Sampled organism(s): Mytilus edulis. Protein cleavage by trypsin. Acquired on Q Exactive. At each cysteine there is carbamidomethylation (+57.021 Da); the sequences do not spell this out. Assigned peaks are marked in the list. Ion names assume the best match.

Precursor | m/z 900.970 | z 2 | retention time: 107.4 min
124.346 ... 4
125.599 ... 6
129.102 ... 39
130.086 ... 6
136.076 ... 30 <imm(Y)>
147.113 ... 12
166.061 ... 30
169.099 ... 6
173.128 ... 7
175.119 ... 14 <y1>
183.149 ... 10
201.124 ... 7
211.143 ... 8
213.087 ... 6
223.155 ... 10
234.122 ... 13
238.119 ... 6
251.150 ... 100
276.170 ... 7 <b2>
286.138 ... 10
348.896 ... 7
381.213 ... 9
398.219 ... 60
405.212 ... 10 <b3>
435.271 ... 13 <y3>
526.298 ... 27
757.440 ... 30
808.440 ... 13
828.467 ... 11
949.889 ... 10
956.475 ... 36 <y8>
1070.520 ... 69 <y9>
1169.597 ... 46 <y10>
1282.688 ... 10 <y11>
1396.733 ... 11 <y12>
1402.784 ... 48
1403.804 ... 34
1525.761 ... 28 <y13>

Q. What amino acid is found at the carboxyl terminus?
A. Arginine, R.

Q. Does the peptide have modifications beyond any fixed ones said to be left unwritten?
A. Modifications to report: none.

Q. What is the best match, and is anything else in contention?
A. FKENLVNGYVSDFLR, 99%

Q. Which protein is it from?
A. Tetraspanin (MEDL_42970, A0A8S3T9A2), residues 39 to 53.

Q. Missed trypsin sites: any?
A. 1, after K2.